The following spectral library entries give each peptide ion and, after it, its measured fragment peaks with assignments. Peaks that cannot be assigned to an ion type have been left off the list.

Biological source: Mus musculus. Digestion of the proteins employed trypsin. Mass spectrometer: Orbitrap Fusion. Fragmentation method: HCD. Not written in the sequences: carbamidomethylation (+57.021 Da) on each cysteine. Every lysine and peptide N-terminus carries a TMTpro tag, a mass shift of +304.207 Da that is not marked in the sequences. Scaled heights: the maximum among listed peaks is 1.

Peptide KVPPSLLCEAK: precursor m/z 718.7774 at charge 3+
add_peak(305.215, 0.43) = intact tag
add_peak(369.262, 0.53) = b1^2
add_peak(418.797, 0.79) = b2^2
add_peak(451.321, 1.00) = y1
add_peak(522.358, 0.59) = y2
add_peak(559.366, 0.38) = b5^2
add_peak(615.908, 0.41) = b6^2
add_peak(651.400, 0.25) = y3
add_peak(659.871, 0.70) = y9^2
add_peak(672.449, 0.20) = b7^2
add_peak(737.516, 0.55) = b1
add_peak(811.430, 0.55) = y4
add_peak(836.585, 0.45) = b2
add_peak(924.511, 0.36) = y5
add_peak(1221.681, 0.15) = y8
add_peak(1318.731, 0.68) = y9
Est. probability: 99%

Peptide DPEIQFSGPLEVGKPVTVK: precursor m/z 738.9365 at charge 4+
add_peak(101.072, 0.14) = Imm-Q
add_peak(102.056, 0.10) = Imm-E
add_peak(120.082, 0.49) = Imm-F
add_peak(155.082, 0.19) = int. GP
add_peak(183.150, 0.14) = int. PL-CO
add_peak(211.145, 0.14) = int. PL
add_peak(227.104, 0.09) = int. PE
add_peak(242.152, 0.13) = int. IQ
add_peak(305.217, 0.27) = intact tag
add_peak(340.189, 0.16) = int. PEI
add_peak(420.245, 0.58) = b1
add_peak(451.324, 0.95) = y1
add_peak(490.334, 0.21) = int. GK
add_peak(550.391, 0.15) = y2
add_peak(589.404, 0.21) = int. VGK
add_peak(618.347, 0.10) = a3
add_peak(640.438, 0.11) = y6^2
add_peak(646.341, 1.00) = b3
add_peak(651.440, 0.31) = y3
add_peak(668.948, 0.55) = y7^2
add_peak(718.481, 0.24) = y8^2
add_peak(759.426, 0.63) = b4
add_peak(783.005, 0.12) = y9^2
add_peak(847.563, 0.97) = y5
add_peak(887.486, 0.48) = b5
add_peak(888.074, 0.29) = y11^2
add_peak(916.582, 0.18) = y12^2
add_peak(960.105, 0.16) = y13^2
add_peak(1034.556, 0.11) = b6
add_peak(1121.586, 0.14) = b7
add_peak(1178.607, 0.24) = b8
Est. probability: 99%

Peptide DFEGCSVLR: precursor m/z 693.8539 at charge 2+
add_peak(102.055, 0.10) = Imm-E
add_peak(120.081, 0.16) = Imm-F
add_peak(158.093, 0.16) = y1-NH3
add_peak(175.119, 0.97) = y1
add_peak(271.177, 0.22) = y2-NH3
add_peak(305.215, 0.48) = intact tag
add_peak(420.243, 0.36) = b1
add_peak(567.312, 0.18) = b2
add_peak(691.356, 0.37) = y6
add_peak(696.351, 0.21) = b3
add_peak(753.385, 0.17) = b4
add_peak(967.469, 1.00) = y8
add_peak(1000.444, 0.33) = b6
Est. probability: 99%

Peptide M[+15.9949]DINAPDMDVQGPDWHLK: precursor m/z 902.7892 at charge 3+
add_peak(110.072, 0.16) = Imm-H
add_peak(159.092, 0.10) = Imm-W
add_peak(185.093, 0.16) = int. PD-CO
add_peak(213.087, 0.25) = int. PD
add_peak(270.109, 0.12) = int. GPD
add_peak(285.156, 0.12) = int. VQG
add_peak(305.215, 0.19) = intact tag
add_peak(324.146, 0.12) = int. WH
add_peak(351.237, 0.25) = y3^2
add_peak(444.277, 0.17) = y4^2
add_peak(451.322, 1.00) = y1
add_peak(459.156, 0.68) = int. PDMD
add_peak(503.281, 0.23) = b2-CH4SO
add_peak(550.317, 0.24) = y6^2
add_peak(564.406, 0.76) = y2
add_peak(567.279, 0.23) = b2
add_peak(578.828, 0.39) = y7^2
add_peak(616.364, 0.11) = b3-CH4SO
add_peak(633.850, 0.10) = y8-H2O^2
add_peak(634.344, 0.20) = y8-NH3^2
add_peak(680.364, 0.15) = b3
add_peak(692.392, 0.15) = y9^2
add_peak(701.465, 0.57) = y3
add_peak(730.409, 0.46) = b4-CH4SO
add_peak(794.406, 0.37) = b4
add_peak(801.445, 0.69) = b5-CH4SO
add_peak(865.444, 0.79) = b5
add_peak(881.460, 0.21) = precursor-CH4SO^3
add_peak(887.545, 0.32) = y4
add_peak(921.461, 0.18) = y13^2
add_peak(1002.568, 0.11) = y5
add_peak(1013.528, 0.14) = b7-CH4SO
add_peak(1077.522, 0.15) = b7
add_peak(1099.624, 0.17) = y6
add_peak(1156.647, 0.37) = y7
add_peak(1259.590, 0.25) = b9-CH4SO
add_peak(1267.678, 0.15) = y8-NH3
add_peak(1323.595, 0.22) = b9
add_peak(1358.663, 0.11) = b10-CH4SO
Est. probability: 99%

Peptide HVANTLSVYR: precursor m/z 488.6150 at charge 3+
add_peak(110.071, 0.23) = Imm-H
add_peak(136.076, 0.11) = Imm-Y
add_peak(158.092, 0.04) = y1-NH3
add_peak(171.113, 0.03) = int. VA
add_peak(175.119, 0.22) = y1
add_peak(221.641, 0.44) = b1^2
add_peak(271.175, 0.20) = b2^2
add_peak(305.215, 0.13) = intact tag
add_peak(306.694, 0.13) = b3^2
add_peak(321.156, 0.13) = y2-NH3
add_peak(338.183, 0.05) = y2
add_peak(363.715, 0.11) = b4^2
add_peak(405.234, 0.06) = b5-H2O^2
add_peak(414.280, 0.27) = a1
add_peak(437.251, 0.07) = y3
add_peak(442.275, 1.00) = b1
add_peak(513.347, 0.03) = a2
add_peak(524.283, 0.29) = y4
add_peak(541.344, 0.11) = b2
add_peak(612.381, 0.04) = b3
add_peak(637.367, 0.16) = y5
add_peak(738.415, 0.13) = y6
add_peak(834.446, 0.04) = y7-H2O
add_peak(852.457, 0.23) = y7
add_peak(905.477, 0.04) = y8-H2O
add_peak(906.471, 0.04) = y8-NH3
add_peak(907.472, 0.05) = y8-NH3 13C
add_peak(923.495, 0.20) = y8
add_peak(1022.564, 0.04) = y9
Est. probability: 99%